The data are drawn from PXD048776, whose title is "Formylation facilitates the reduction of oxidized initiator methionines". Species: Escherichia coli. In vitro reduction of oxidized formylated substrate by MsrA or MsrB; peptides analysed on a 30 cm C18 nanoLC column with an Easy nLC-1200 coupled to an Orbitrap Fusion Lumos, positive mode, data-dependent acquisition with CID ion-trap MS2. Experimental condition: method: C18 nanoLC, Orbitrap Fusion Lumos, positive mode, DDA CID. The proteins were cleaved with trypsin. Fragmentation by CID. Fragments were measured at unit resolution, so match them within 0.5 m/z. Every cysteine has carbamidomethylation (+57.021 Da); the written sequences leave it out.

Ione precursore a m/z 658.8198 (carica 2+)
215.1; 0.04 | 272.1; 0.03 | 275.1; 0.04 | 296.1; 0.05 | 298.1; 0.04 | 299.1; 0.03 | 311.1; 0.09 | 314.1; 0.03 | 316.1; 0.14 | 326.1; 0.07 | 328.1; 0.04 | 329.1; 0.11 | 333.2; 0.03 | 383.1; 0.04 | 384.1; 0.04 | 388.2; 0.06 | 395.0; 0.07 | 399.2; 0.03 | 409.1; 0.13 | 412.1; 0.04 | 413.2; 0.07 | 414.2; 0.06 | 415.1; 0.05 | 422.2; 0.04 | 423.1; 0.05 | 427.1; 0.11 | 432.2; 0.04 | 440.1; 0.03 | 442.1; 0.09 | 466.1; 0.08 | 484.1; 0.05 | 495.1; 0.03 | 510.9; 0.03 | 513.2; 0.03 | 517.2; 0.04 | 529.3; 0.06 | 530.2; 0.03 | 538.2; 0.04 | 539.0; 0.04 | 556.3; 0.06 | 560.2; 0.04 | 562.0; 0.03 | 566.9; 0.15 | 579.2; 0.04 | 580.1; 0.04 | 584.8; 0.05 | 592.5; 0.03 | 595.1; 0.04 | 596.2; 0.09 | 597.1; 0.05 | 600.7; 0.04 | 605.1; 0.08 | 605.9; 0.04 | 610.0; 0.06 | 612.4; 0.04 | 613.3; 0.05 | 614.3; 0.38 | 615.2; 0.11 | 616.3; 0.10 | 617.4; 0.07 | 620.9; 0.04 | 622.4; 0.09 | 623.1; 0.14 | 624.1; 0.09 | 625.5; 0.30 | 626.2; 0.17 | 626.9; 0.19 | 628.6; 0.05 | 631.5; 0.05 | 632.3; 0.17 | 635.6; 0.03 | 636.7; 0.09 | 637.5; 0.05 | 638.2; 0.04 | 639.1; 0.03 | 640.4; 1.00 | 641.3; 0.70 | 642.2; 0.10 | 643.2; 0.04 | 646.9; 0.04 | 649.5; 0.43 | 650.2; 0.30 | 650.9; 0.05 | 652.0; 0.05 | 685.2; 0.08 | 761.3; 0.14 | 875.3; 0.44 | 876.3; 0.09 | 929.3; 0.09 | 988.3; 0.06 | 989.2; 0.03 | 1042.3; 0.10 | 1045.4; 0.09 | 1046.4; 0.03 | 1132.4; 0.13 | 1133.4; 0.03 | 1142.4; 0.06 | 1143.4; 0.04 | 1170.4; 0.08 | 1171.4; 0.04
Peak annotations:
275.1,y(2) +QK
388.2,y(3) +I
517.2,y(4) +E
632.3,y(5) +D
761.3,y(6) +E
875.3,y(7) +N
1045.4,y(9) +GL
1132.4,y(10) +S
566.9,y(10)^2
272.1,b(3) +[+26.0157]-ASS
329.1,b(4) +G
442.1,b(5) +L
556.3,b(6) +N
685.2,b(7) +E
929.3,b(9) +DE
1042.3,b(10) +I
1170.4,b(11) +Q
614.3,y(5)-H2O
311.1,b(4)-H2O
538.2,b(6)-H2O
1142.4,a(11)
649.5,parent-H2O^2
876.3,y(7) 13C
1046.4,y(9) 13C
1133.4,y(10) 13C
1171.4,b(11) 13C
Candidates, best first:
* [+26.0157]-ASSGLNEDEIQK | 0.80
Observed mass: 1315.625 Da